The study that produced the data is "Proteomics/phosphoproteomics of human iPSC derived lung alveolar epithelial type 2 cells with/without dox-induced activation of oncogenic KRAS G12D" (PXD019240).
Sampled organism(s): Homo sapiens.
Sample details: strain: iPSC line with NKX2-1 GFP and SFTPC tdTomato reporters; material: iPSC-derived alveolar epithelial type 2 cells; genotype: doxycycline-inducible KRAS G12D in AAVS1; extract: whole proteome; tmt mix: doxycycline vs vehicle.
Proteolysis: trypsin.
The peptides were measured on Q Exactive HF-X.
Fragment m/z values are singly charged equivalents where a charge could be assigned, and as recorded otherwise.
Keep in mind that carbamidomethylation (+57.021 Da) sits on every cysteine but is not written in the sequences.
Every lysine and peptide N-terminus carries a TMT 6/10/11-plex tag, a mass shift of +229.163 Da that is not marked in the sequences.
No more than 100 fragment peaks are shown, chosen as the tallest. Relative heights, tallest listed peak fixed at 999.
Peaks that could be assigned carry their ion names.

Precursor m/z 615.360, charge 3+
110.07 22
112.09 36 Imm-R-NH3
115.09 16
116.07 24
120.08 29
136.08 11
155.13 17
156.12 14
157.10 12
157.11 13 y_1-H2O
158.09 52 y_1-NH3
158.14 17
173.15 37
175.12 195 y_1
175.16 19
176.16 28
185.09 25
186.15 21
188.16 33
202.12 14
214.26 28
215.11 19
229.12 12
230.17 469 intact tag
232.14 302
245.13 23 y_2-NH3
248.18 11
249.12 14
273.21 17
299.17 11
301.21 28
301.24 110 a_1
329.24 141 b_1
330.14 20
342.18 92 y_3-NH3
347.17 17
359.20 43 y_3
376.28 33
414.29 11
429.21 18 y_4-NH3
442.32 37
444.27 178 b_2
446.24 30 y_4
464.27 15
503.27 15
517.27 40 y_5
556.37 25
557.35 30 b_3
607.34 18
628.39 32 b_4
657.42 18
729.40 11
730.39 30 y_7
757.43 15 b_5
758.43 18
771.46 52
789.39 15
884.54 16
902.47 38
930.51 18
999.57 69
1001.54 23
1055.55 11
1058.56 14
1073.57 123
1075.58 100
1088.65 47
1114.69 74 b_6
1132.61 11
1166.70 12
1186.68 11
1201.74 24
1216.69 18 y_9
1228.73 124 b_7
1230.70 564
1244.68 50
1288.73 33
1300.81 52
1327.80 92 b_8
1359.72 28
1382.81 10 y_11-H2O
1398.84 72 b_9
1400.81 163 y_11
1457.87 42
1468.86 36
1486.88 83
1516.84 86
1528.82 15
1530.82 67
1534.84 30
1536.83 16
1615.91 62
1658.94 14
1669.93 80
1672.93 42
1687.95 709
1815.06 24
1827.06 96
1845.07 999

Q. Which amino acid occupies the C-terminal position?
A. R (arginine).

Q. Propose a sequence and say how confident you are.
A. VDLAEKNVASPSR
Reliability: 99%
Other candidates: none found

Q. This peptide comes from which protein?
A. Dynamin-like GTPase OPA1, mitochondrial (OPA1, O60313), residues 469 to 481.

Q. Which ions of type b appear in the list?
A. b1, b2, b3, b4, b5, b6, b7, b8 and b9.

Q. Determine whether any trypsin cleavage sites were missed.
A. Missed cleavage count: 1; located after K6.

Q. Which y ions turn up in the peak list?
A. y1, y3, y4, y5, y7, y9 and y11.